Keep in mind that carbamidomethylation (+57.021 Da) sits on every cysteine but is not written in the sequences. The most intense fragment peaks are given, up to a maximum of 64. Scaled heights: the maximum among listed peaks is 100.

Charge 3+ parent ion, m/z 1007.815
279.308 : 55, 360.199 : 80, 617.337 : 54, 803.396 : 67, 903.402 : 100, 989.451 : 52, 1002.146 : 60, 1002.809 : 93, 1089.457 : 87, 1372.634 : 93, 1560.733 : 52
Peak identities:
- y3, 360.199
- y7, 903.402
- y9, 1089.457
- y12, 1372.634
- b5, 617.337
- b7, 803.396
- b9, 989.451
- prec-NH3(3+), 1002.146
Matches:
1. RSPIYADGESKETSQGIIADHQYDGQR 90%
Modified residues: none
Molecular formula: C127H197N39O47
Protein's organism: Aspergillus brasiliensis
Measured neutral mass: 3020.423 Da

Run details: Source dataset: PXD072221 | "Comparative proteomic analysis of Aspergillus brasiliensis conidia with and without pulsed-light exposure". This one is from Aspergillus brasiliensis CBS 101740. Sample conditions: strain: CBS 101740; material: conidia; treatment: pulsed light; dose: 1.24 J/cm2. Peptides were generated by digestion with trypsin. Run on Q Exactive HF.